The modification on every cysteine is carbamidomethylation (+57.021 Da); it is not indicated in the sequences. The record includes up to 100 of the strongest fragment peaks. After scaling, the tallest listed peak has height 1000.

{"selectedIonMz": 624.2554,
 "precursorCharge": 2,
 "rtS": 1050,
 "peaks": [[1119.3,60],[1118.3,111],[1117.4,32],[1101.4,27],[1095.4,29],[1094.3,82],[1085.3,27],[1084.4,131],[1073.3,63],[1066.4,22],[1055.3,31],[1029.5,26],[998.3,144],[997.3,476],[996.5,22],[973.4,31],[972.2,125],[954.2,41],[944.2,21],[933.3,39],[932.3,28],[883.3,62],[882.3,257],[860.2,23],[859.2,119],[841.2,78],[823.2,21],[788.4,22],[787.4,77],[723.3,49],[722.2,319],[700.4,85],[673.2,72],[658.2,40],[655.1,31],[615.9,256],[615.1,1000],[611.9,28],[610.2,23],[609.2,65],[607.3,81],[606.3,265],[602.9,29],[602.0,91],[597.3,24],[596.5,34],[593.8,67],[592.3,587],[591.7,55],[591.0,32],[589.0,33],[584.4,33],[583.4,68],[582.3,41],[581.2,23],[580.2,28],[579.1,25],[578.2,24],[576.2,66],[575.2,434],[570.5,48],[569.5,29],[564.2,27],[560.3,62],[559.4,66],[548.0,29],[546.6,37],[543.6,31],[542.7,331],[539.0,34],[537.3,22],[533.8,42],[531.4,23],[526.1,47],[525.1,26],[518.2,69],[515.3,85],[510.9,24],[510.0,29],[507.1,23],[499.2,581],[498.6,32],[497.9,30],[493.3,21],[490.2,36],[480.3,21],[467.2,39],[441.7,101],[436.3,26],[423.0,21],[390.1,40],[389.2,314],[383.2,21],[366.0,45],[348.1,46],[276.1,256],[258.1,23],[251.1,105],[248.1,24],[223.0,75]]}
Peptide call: YSN[+0.9840]CM[+15.9949]GEITR
Certainty: 0.99
Formula: C49H78N14O20S2; Theoretical neutral mass: 1246.4958 Da; Mass error: +0.3 ppm; Explained intensity: 61%; Cleavages seen: 9 of 9; Observed mass: 1246.496 Da
Annotated peaks: 223.0 a2, 251.1 b2, 258.1 y2-18, 276.1 y2, 348.1 b3-18, 366.0 b3, 389.2 y3, 390.1 y3 M+1, 441.7 y7^2, 499.2 y8^2, 518.2 y4, 526.1 b4, 542.7 y9^2, 575.2 y5, 576.2 y5 M+1, 615.1 parent-18^2, 655.1 b5-18, 673.2 b5, 722.2 y6, 723.3 y6 M+1, 841.2 b7-18, 859.2 b7, 860.2 b7 M+1, 882.3 y7, 883.3 y7 M+1, 954.2 b8-18, 972.2 b8, 973.4 b8 M+1, 997.3 y8, 998.3 y8 M+1, 1055.3 b9-18, 1066.4 y9-18, 1073.3 b9, 1084.4 y9, 1085.3 y9 M+1

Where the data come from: The sample: run type: standard; material: synthetic tryptic peptide pool. Recorded with CID fragmentation (instrument: Orbitrap Fusion ETD). Fragment m/z values are accurate only to about 0.5. Material: synthetic peptides.